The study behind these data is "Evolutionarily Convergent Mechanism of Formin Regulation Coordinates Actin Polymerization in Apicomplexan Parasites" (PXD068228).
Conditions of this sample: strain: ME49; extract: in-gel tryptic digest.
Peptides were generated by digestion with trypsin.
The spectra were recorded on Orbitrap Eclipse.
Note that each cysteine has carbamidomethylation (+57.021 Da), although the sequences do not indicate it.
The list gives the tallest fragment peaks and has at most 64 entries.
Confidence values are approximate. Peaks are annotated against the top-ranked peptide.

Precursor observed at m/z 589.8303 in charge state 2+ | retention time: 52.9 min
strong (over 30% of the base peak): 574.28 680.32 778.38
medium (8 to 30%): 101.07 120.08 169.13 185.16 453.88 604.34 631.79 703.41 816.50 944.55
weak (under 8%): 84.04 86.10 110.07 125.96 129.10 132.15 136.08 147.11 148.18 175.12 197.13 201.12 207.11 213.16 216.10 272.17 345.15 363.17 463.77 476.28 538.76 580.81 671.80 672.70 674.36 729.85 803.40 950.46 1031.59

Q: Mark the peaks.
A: 703.41 [y6] | 816.50 [y7] | 604.34 [y5] | 120.08 [F immonium] | 944.55 [y8] | 101.07 [Q immonium] | 86.10 [L/I immonium] | 463.77 [y8-H2O++] | 345.15 [b3-H2O] | 207.11 [a2] | 84.04 [Q-NH3 immonium] | 175.12 [y1] | 476.28 [y4] | 363.17 [b3] | 1031.59 [y9]

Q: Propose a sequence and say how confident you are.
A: FSQLVQTSLR - near certain

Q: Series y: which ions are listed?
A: y1, y4, y5, y6, y7, y8 and y9.

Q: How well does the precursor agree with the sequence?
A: Computed m/z 589.8300, giving +0.4 ppm error.

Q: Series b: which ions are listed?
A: b3.